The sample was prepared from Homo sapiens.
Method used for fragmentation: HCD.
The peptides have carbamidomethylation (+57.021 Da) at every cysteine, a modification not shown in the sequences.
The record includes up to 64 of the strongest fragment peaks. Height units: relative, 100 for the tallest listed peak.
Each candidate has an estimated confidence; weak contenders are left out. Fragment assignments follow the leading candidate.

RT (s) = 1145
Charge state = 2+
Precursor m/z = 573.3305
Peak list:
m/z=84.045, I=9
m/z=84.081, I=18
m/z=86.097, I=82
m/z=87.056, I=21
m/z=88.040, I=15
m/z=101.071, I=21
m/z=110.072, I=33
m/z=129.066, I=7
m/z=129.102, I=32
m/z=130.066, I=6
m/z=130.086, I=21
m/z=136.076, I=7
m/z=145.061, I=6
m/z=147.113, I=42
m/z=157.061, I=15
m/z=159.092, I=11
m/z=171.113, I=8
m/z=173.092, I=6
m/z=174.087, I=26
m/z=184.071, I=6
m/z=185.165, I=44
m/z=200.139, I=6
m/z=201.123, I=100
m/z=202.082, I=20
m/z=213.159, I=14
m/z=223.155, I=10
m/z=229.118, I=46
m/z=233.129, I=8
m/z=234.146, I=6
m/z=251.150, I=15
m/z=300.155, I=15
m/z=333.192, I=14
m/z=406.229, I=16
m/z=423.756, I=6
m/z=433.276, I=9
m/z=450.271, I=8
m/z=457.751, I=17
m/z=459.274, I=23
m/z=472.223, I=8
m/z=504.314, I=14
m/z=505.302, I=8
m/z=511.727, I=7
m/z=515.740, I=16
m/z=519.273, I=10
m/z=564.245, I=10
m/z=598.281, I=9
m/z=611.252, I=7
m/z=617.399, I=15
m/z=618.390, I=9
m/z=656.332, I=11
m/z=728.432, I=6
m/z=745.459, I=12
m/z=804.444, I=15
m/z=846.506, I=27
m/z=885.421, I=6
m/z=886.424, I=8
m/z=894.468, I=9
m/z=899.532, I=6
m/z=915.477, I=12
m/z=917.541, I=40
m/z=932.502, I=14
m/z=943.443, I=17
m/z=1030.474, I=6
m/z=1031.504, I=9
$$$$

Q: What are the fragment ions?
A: 147.11 -> y1 +K, 433.28 -> y4 +GTK, 504.31 -> y5 +A, 617.40 -> y6 +L, 745.46 -> y7 +Q, 846.51 -> y8 +T, 423.76 -> y8^2+, 917.54 -> y9 +A, 459.27 -> y9^2+, 229.12 -> b2 +DI, 300.16 -> b3 +A, 129.10 -> y1-H2O, 130.09 -> y1-NH3, 728.43 -> y7-NH3, 899.53 -> y9-H2O, 450.27 -> y9-H2O^2+, 88.04 -> a1, 201.12 -> a2, 129.07 -> internal AG, 173.09 -> internal AT, 84.05 -> imm(Q-NH3), 84.08 -> imm(K-NH3), 86.10 -> imm(L/I), 101.07 -> imm(Q)

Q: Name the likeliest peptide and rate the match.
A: DIATQLAGTKK, high, 99%

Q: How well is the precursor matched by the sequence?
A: By calculation the m/z is 573.3299, which means an error of +1.1 ppm.